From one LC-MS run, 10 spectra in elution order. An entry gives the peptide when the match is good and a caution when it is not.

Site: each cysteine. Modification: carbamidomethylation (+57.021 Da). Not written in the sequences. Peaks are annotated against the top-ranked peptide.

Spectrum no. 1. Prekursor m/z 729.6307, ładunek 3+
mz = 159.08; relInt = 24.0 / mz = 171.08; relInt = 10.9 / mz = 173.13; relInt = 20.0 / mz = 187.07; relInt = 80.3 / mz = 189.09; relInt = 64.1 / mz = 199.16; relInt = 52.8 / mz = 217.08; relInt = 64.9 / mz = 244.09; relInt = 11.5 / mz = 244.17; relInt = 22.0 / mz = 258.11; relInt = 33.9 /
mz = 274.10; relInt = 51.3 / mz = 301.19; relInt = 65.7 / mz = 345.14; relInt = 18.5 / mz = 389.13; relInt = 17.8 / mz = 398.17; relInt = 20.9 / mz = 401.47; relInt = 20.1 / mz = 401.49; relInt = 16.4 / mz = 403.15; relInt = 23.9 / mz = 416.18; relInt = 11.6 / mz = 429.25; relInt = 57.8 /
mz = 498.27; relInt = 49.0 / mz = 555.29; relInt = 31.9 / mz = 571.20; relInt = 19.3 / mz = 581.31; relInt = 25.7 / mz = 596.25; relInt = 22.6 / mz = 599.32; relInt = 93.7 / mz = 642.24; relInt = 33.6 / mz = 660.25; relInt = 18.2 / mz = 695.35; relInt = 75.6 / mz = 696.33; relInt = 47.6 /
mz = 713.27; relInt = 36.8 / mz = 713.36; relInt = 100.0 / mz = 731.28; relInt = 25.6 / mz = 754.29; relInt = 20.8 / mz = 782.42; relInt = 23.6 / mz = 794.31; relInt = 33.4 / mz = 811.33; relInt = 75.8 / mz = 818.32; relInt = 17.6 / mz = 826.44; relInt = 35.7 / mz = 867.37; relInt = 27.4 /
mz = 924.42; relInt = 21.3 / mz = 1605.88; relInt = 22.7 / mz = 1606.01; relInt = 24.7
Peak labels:
159.08  internal AS
187.07  internal EG
189.09  a2
217.08  b2
244.09  internal GEG
244.17  y2
258.11  internal GEA
274.10  b3
301.19  y3
345.14  internal ASAD
389.13  internal SADD
403.15  b4
429.25  y5
498.27  y6-H3PO4
571.20  b6-H2O
596.25  y6
599.32  y7-H3PO4
642.24  b7-H2O
660.25  b7
713.27  b8-H2O
713.36  y8-H3PO4
731.28  b8
794.31  y8-NH3
811.33  y8
818.32  b9
826.44  y9-H3PO4
924.42  y9
Sequences that fit:
1) SEGEGEAASADDGSLNTS[+79.9663]GAGPK, near certain
Precursor mass error: +2.5 ppm
Share of listed intensity explained: 71%
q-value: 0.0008

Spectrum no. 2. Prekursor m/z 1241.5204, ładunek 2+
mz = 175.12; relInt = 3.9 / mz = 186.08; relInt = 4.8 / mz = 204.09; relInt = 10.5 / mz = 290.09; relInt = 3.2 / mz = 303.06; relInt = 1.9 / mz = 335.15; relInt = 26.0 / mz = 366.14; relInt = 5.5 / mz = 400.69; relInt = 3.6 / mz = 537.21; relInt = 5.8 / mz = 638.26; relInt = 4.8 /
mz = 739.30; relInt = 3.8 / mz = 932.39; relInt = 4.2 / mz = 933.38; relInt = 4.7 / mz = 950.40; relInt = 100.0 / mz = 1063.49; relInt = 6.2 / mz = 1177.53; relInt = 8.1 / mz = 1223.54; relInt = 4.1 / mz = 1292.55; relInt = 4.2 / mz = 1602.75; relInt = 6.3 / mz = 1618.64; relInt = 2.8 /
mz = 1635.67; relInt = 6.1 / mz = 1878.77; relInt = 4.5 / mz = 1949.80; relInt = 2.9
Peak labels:
175.12  y1
335.15  y2
537.21  y4
638.26  y5
739.30  y6
932.39  y8-H2O
933.38  y8-NH3
950.40  y8
1063.49  y9
1177.53  y10
1292.55  y11
1618.64  y14-NH3
1635.67  y14
Sequences that fit:
1) GNNFTANQNNDDNIPNTTSDCR, very likely
Precursor mass error: +2.1 ppm
Share of listed intensity explained: 79%
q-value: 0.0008

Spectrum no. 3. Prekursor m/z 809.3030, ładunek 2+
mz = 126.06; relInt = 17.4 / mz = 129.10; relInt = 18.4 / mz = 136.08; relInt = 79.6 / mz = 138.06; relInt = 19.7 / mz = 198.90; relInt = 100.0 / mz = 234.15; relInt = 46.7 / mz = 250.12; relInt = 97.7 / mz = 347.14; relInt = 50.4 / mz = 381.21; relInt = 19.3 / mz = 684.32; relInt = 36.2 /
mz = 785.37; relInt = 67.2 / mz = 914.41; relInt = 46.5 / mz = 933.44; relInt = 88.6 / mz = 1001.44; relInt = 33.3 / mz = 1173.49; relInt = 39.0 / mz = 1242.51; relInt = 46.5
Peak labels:
129.10  y1-H2O
136.08  Y immonium
234.15  y2
250.12  a2
347.14  b3-H3PO4
381.21  y3
684.32  y6
785.37  y7
914.41  y8
1001.44  y9
1173.49  y11
1242.51  y12-H3PO4
Sequences that fit:
1) NYS[+79.9663]DGSETSSEFSK, near certain
Precursor mass error: +2.2 ppm
Share of listed intensity explained: 72%

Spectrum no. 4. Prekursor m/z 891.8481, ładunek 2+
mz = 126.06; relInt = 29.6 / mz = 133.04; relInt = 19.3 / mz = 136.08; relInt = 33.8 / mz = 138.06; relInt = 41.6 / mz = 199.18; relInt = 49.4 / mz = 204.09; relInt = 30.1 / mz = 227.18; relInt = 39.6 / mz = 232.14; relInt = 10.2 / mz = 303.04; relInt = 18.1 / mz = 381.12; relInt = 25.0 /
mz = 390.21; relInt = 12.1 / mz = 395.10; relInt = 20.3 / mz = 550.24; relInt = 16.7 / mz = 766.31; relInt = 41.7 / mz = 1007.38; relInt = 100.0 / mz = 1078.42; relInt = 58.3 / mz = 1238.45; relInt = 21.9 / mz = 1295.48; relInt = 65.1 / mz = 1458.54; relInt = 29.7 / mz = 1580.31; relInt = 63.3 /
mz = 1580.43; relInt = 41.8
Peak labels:
133.04  C(cam) immonium
136.08  Y immonium
199.18  a2
227.18  b2
232.14  y2
381.12  internal YGC
390.21  y4
550.24  y5
766.31  y7
1007.38  y10-H3PO4
1078.42  y11-H3PO4
1238.45  y12-H3PO4
1295.48  y13-H3PO4
1458.54  y14-H3PO4
Sequences that fit:
1) LLYGCAGS[+79.9663]DSECSAGR, near certain
Precursor mass error: +3.7 ppm
Share of listed intensity explained: 68%

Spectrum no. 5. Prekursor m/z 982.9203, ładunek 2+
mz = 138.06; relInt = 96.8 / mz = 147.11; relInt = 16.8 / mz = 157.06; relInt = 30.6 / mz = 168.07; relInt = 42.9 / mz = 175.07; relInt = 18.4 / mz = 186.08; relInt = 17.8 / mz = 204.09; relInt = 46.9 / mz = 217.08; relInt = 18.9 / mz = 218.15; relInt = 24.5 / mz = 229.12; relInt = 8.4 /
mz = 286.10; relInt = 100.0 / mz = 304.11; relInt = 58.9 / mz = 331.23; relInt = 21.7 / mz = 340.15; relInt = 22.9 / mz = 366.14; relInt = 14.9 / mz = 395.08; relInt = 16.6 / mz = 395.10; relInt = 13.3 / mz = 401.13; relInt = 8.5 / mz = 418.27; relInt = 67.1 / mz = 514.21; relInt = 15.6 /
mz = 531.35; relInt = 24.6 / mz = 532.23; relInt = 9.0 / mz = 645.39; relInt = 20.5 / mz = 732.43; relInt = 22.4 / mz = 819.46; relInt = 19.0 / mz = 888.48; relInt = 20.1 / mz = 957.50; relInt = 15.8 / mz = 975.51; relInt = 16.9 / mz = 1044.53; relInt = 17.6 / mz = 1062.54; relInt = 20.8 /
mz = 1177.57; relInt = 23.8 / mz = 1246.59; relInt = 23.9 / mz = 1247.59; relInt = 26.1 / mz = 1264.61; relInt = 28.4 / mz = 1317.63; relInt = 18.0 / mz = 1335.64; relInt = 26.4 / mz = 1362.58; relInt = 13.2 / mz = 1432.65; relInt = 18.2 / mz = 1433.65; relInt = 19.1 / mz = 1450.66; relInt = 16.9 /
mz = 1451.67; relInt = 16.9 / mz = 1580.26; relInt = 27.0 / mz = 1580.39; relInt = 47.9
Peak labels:
147.11  y1
157.06  b2-H2O
175.07  b2
217.08  internal SE
218.15  y2
229.12  internal LD
286.10  b3-H2O
304.11  b3
331.23  y3
418.27  y4
514.21  b5-H2O
531.35  y5
532.23  b5
645.39  y6
732.43  y7
819.46  y8
888.48  y9-H3PO4
975.51  y10-H3PO4
1062.54  y11-H3PO4
1177.57  y12-H3PO4
1264.61  y13-H3PO4
1335.64  y14-H3PO4
1362.58  y13
1450.66  y15-H3PO4
1451.67  y15-H3PO4 M+1
Sequences that fit:
1) SSELDASDSSS[+79.9663]SSNLSLAK, likely
2) SSELDASDSS[+79.9663]SSSNLSLAK, long shot
3) SSELDASDS[+79.9663]SSSSNLSLAK, long shot
These differ only in where the modification sits.

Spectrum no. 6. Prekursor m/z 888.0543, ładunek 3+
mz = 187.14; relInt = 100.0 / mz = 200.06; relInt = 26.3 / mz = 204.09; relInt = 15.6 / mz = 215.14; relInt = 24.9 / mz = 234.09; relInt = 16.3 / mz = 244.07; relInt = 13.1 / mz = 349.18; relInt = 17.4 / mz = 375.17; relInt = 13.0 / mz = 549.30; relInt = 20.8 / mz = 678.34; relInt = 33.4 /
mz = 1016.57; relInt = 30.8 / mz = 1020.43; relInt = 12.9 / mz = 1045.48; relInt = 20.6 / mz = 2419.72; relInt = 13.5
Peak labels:
187.14  a2
215.14  b2
349.18  y3
375.17  b3
549.30  y5
678.34  y6
1016.57  y9
1020.43  y18(2+)
Sequences that fit:
1) TICTFDSSGFESM[+15.9949]S[+79.9663]PIKETVSSR, toss-up
2) TICTFDSSGFES[+79.9663]M[+15.9949]SPIKETVSSR, long shot
3) TICTFDS[+79.9663]SGFESM[+15.9949]SPIKETVSSR, long shot
4) TICTFDSS[+79.9663]GFESM[+15.9949]SPIKETVSSR, long shot
These differ only in where the modification sits.

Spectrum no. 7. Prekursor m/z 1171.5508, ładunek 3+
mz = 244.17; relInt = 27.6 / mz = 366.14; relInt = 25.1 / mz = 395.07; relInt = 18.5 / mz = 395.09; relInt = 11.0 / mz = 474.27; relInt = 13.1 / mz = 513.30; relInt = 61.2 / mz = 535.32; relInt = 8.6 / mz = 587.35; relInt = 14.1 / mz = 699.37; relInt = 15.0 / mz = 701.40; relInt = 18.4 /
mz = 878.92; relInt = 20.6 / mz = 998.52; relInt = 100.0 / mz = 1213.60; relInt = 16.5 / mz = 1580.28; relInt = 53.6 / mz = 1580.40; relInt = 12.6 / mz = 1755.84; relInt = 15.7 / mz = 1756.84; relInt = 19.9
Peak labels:
244.17  y2
513.30  y5
535.32  internal PPLLN
699.37  y7
998.52  y10
1213.60  y12
1755.84  y17
1756.84  y17 M+1
Sequences that fit:
1) SQEELS[+79.9663]PSPPLLNPSTPQSTESQPTTGEPATPK, long shot
2) SQEELSPS[+79.9663]PPLLNPSTPQSTESQPTTGEPATPK, long shot
3) S[+79.9663]QEELSPSPPLLNPSTPQSTESQPTTGEPATPK, long shot
These differ only in where the modification sits.

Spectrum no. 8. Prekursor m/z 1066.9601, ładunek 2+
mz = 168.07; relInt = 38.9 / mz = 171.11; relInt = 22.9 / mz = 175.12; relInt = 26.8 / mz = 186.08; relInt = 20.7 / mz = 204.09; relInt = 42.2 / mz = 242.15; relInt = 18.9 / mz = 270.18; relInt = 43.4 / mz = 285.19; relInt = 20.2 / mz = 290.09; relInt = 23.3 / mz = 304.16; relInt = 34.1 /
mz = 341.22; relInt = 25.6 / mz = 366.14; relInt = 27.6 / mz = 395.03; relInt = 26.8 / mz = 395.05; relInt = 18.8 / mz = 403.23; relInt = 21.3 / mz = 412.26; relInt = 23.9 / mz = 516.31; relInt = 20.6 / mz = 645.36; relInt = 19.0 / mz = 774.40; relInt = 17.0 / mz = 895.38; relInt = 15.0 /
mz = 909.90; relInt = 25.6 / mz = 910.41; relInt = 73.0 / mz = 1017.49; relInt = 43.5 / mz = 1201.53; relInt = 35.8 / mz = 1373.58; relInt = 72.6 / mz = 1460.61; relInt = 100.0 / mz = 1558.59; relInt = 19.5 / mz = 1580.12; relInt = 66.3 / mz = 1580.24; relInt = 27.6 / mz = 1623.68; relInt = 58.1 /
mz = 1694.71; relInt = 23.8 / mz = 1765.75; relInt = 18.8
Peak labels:
171.11  b2
175.12  y1
242.15  internal VAA
270.18  b3
304.16  y2
341.22  b4
403.23  y3
412.26  b5
516.31  y4
645.36  y5
774.40  y6
1017.49  y8
1201.53  y10-H3PO4
1373.58  y12-H3PO4
1460.61  y13-H3PO4
1558.59  y13
1623.68  y14-H3PO4
1694.71  y15-H3PO4
1765.75  y16-H3PO4
Sequences that fit:
1) GLVAAYSGDS[+79.9663]DNEEELVER, near certain
Precursor mass error: +5.1 ppm
Share of listed intensity explained: 60%

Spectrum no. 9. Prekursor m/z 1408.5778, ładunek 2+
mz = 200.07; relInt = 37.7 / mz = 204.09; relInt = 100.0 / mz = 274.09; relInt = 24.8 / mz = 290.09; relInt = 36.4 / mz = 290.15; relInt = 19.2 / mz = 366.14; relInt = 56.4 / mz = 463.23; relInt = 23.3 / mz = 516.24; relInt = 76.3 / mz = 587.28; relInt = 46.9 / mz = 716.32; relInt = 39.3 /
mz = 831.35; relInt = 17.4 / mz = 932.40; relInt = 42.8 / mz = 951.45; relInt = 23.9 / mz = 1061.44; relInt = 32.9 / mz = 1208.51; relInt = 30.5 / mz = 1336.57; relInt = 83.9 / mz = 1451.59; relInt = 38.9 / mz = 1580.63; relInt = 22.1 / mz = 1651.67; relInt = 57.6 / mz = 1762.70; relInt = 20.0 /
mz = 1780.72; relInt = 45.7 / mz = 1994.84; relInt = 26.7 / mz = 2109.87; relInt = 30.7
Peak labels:
290.15  y2
516.24  y4
587.28  y5
716.32  y6
831.35  y7
932.40  y8
1061.44  y9
1208.51  y10
1336.57  y12
1451.59  y13
1580.63  y14
1651.67  y15
1762.70  y16-H2O
1780.72  y16
1994.84  y18
2109.87  y19
Sequences that fit:
1) GSS[+79.9663]PGIQDTLEAEDGAFETDEAPEDR, likely
2) GS[+79.9663]SPGIQDTLEAEDGAFETDEAPEDR, long shot
These differ only in where the modification sits.

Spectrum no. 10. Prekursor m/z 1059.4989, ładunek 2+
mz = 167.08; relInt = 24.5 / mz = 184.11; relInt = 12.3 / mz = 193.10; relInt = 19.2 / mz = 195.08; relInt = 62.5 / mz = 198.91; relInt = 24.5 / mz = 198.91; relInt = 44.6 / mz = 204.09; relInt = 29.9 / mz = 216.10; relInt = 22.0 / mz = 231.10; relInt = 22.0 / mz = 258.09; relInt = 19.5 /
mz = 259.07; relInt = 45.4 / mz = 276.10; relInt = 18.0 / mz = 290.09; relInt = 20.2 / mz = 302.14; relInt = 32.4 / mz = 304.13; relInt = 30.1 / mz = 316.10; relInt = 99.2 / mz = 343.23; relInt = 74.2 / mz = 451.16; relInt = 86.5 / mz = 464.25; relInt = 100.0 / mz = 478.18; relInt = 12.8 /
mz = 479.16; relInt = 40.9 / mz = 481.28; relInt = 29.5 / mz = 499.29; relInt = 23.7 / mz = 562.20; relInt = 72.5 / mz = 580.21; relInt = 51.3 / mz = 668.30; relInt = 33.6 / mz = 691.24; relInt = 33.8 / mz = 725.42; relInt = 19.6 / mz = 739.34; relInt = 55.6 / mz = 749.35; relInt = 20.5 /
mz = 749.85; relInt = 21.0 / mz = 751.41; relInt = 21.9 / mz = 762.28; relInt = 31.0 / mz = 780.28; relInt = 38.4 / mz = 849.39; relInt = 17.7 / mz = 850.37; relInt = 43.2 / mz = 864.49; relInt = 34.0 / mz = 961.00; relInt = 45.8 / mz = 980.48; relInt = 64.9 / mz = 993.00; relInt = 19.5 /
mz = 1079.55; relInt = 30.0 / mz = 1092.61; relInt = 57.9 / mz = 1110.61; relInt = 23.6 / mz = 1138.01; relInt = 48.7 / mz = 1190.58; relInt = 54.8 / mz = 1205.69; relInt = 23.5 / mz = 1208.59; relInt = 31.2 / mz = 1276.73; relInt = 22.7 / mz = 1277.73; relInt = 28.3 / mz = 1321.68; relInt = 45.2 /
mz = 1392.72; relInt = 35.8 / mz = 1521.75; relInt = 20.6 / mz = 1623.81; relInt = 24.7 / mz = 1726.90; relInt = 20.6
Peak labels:
231.10  internal TE
258.09  b2-H2O
259.07  b2-NH3
276.10  b2
302.14  internal TEA
316.10  b3-NH3
343.23  y3
478.18  b4-H2O
479.16  b4-NH3
499.29  y5-H3PO4
580.21  b5-NH3
668.30  y6
739.34  y7
780.28  b7-NH3
849.39  y8-H2O
850.37  y8-NH3
980.48  y9
1079.55  y10
1110.61  y11-H3PO4
1190.58  y11-H2O
1208.59  y11
1321.68  y12
1392.72  y13
Sequences that fit:
1) QM[+15.9949]GYTEAIEVIQAASS[+79.9663]PVK, very likely
2) QM[+15.9949]GYTEAIEVIQAAS[+79.9663]SPVK, long shot
These differ only in where the modification sits.
Precursor mass error: +3.8 ppm
Share of listed intensity explained: 46%

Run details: Organism: Homo sapiens. The study examines how the DNA double strand break inducer etoposide changes phosphorylation of the NF-kB subunit RelA and its binding partners over time in U2OS cells. HA-RelA was immunoprecipitated from cells treated with etoposide for 30, 60 or 120 min or with DMSO vehicle, with three biological replicates each. Phosphopeptides were then quantified label-free. HA-RelA U2OS lysates; anti-HA magnetic bead IP, RapiGest elution, trypsin digestion, TiO2 phosphopeptide enrichment; nanoLC C18 80 min gradient on Q Exactive HF, DDA top 10. The sample: strain: U2OS; material: cells; genotype: stable HA-RelA expression; treatment: vehicle (DMSO); dose: 0.1% DMSO; time: 120 min; medium: DMEM with 10% FBS; extract: anti-HA RelA immunoprecipitation, TiO2 phosphopeptide enrichment. Digestion was done with trypsin. Fragmentation was carried out by HCD, with Q Exactive HF as the instrument.